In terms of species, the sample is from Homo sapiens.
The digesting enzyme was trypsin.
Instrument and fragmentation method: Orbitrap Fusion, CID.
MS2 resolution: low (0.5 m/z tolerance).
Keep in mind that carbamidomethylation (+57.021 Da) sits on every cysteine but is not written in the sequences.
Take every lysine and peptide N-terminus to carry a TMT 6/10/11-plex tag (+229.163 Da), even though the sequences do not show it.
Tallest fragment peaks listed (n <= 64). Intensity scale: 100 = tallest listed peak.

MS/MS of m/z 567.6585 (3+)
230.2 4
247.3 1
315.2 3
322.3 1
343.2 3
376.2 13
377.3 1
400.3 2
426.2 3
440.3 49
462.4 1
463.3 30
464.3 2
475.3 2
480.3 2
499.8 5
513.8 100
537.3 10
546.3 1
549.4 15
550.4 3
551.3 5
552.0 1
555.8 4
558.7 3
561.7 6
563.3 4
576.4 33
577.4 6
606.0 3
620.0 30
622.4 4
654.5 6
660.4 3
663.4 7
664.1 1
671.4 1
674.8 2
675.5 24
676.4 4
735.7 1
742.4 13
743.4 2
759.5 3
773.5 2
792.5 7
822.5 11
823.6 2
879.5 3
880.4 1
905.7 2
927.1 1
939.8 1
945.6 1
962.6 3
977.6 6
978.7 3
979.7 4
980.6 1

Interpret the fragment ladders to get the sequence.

Precursor: m/z 567.6585; charge: 3+; neutral mass: 1699.954 Da.

Start at 19.018 (water plus a proton) and follow the y series from the C-terminus:
y1 376.2: +357.2 = K(+229.16)
y2 463.3: +87.1 = S
y3 576.4: +113.1 = L/I
y4 675.5: +99.1 = V
y5 822.5: +147.0 = F
Beyond the last y ion, up to the whole peptide (MH+): 878.5 = an open gap

The b ions, taken from the N-terminus, build up from a proton (1.007):
b 742.4: +741.4 = an open gap
b 879.5: +137.1 = H

Result: (741.4 Da)HFVLSK, incomplete where a mass is shown. Read L as L or I.

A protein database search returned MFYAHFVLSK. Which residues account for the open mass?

741.4: [+229.1629]-MFYA, 741.372 by calculation
The peptide's calculated mass is 1699.953 Da.

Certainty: confident
Fragment ions: 376.2 y(1); 463.3 y(2); 576.4 y(3); 675.5 y(4); 822.5 y(5); 742.4 b(4); 879.5 b(5); 440.3 b(5)²⁺; 513.8 b(6)²⁺; 563.3 b(7)²⁺; 620.0 b(8)²⁺; 663.4 b(9)²⁺; 377.3 y(1) iso1; 464.3 y(2) iso1; 577.4 y(3) iso1; 676.4 y(4) iso1; 743.4 b(4) iso1; 823.6 y(5) iso1; 880.4 b(5) iso1